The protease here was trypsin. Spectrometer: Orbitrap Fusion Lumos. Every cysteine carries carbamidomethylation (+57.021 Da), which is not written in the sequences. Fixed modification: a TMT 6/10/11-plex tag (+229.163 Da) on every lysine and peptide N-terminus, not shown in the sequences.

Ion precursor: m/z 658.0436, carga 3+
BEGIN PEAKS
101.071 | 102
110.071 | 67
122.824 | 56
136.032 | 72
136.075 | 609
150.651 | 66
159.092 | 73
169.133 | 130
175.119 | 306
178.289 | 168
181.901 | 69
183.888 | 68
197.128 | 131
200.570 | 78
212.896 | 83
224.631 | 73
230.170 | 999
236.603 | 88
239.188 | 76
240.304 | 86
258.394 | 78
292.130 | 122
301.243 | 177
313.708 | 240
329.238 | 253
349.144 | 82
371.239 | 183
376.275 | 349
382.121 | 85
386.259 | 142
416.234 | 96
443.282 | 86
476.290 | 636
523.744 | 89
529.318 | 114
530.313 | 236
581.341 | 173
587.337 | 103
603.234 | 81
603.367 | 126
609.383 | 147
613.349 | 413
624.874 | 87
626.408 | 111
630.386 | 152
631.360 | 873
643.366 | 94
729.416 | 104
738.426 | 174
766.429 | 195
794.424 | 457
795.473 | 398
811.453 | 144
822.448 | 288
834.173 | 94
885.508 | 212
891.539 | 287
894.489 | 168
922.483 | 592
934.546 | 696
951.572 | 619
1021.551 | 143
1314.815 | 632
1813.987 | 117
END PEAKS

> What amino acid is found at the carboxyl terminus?
Arginine, R.

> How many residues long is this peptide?
The peptide is 16 residues long.

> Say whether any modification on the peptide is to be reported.
The answer is no.

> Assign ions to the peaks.
ion	m/z
y1 +R	175.119
y3 +PV	371.239
y5 +VR	626.408
y5++	313.708
y8 +PVE	951.572
y8++	476.290
y15++	822.448
b1 +V	329.238
b2 +G	386.259
b3 +G	443.282
b4 +S	530.313
b5 +T	631.360
b6 +Y	794.424
b7 +Q	922.483
b8 +V	1021.551
y5-NH3	609.383
y6-NH3	738.426
y8-NH3	934.546
y10-NH3++	581.341
b5-H2O	613.349
a1	301.243
a5	603.367
a6	766.429
a7	894.489
int. VP-CO	169.133
int. VP	197.128
int. YQ	292.130
Imm-Q	101.071
Imm-Y	136.075
intact tag	230.170

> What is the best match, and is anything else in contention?
* VGGSTYQVPVEVRPVR (99%)

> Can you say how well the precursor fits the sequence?
That is an error of -0.7 ppm, since the calculated m/z is 658.0441.

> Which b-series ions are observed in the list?
b1, b2, b3, b4, b5, b6, b7 and b8.